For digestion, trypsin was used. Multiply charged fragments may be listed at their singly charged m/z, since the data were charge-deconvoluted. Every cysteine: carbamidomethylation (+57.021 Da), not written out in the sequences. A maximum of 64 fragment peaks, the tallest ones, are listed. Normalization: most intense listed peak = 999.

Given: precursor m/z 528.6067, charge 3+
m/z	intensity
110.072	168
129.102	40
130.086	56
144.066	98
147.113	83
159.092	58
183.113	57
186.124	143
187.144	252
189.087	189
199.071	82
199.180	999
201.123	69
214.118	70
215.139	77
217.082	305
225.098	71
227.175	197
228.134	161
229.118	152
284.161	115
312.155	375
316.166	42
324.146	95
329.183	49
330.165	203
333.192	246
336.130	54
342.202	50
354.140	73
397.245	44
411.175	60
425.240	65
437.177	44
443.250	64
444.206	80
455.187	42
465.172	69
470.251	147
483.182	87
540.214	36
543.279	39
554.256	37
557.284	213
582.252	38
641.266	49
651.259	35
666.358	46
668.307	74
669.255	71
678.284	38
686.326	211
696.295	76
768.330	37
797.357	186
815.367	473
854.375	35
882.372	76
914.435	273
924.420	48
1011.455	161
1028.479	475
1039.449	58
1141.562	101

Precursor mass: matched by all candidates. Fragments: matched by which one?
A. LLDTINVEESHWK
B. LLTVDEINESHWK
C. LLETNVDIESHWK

A, peptide LLDTINVEESHWK. Match counts for b and y ions: 12 for A, 6 for B and 7 for C.

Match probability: 0.99
Assigned peaks:
110.07 → Imm-H
129.10 → y1-H2O+
130.09 → y1-NH3+
147.11 → y1+
159.09 → Imm-W
186.12 → int NV-CO
187.14 → int TI-CO
189.09 → int DT-CO
199.07 → int DT-H2O
199.18 → a2+
201.12 → int LD-CO
214.12 → int NV
215.14 → int TI
217.08 → int DT
225.10 → int SH
227.18 → b2+
228.13 → int IN
229.12 → int LD
312.16 → int LDT-H2O
316.17 → y2-NH3+
324.15 → int HW
329.18 → int TIN
330.17 → int LDT
333.19 → y2+
336.13 → int ESH-H2O
342.20 → b3+
354.14 → int ESH
411.18 → int SHW
425.24 → b4-H2O+
443.25 → b4+
444.21 → int DTIN
470.25 → y3+
483.18 → int EESH
557.28 → y4+
686.33 → y5+
797.36 → y6-H2O+
815.37 → y6+
914.44 → y7+
1011.46 → y8-NH3+
1028.48 → y8+
1141.56 → y9+